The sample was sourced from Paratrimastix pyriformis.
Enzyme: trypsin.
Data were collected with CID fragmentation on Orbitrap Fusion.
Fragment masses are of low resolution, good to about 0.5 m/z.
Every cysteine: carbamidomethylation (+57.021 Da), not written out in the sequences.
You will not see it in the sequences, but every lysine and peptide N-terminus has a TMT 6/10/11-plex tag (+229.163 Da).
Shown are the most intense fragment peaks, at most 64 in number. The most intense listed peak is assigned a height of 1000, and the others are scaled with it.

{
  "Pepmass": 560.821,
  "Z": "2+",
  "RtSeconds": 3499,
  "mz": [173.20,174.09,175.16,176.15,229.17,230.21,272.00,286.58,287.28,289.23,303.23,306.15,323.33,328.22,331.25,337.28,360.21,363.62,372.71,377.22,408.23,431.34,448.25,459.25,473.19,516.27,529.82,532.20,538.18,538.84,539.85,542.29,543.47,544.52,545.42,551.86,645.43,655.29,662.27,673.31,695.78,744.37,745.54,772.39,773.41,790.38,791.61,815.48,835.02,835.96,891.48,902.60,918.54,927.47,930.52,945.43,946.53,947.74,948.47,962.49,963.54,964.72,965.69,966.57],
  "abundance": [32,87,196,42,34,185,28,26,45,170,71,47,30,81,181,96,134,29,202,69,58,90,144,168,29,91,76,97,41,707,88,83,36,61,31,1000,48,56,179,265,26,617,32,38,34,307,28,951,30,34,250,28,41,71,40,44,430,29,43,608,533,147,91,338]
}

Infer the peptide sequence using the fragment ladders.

Converting the precursor at m/z 560.821 (2+) to neutral mass gives 1119.627 Da.

With water plus a proton (19.018) as the starting point, the y ladder from the C-terminus reads:
y1 175.16: +156.14 = R
y2 306.15: +130.99 = M
y3 377.22: +71.07 = A
y4 448.25: +71.03 = A
y6 662.27: +214.02 = a gap that could be D + V, or L/I + T
y7 790.38: +128.11 = Q
From: last y ion; to: whole peptide (MH+); difference: 330.25 = T with the terminal +229.16

b ladder as read from the N-terminus, with a proton (1.007) as the base:
b1 331.25: +330.24 = T with the terminal +229.16
b2 459.25: +128.00 = Q
b4 673.31: +214.06 = a gap that could be D + V, or L/I + T
b5 744.37: +71.06 = A
b6 815.48: +71.11 = A
b7 946.53: +131.05 = M
MH+ less water exceeds the last b ion by 156.09, corresponding to R

Reading, N- to C-terminus: TQ[214.06]AAMR (unresolved stretches are given as masses).

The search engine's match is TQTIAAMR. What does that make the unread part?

The gap of 214.06 is TI, calculated 214.132.
Its calculated mass is 1119.627 Da, and the precursor gives 1119.627.

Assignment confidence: 99%
Peak labels: prec-H2O 2+ = 551.86, b6 = 815.48, b5 = 744.37, b7 = 946.53, y7 = 790.38, b4 = 673.31, y1 = 175.16, b1 = 331.25, y6 = 662.27, b2 = 459.25, y4 = 448.25, y3-NH3 = 360.21, a3 = 532.20, a2 = 431.34, b3-H2O = 542.29, a1 = 303.23, y3 = 377.22, b4-H2O = 655.29, y2 = 306.15, a7 = 918.54, y7-H2O = 772.39, b3-H2O isotope = 543.47, b5 isotope = 745.54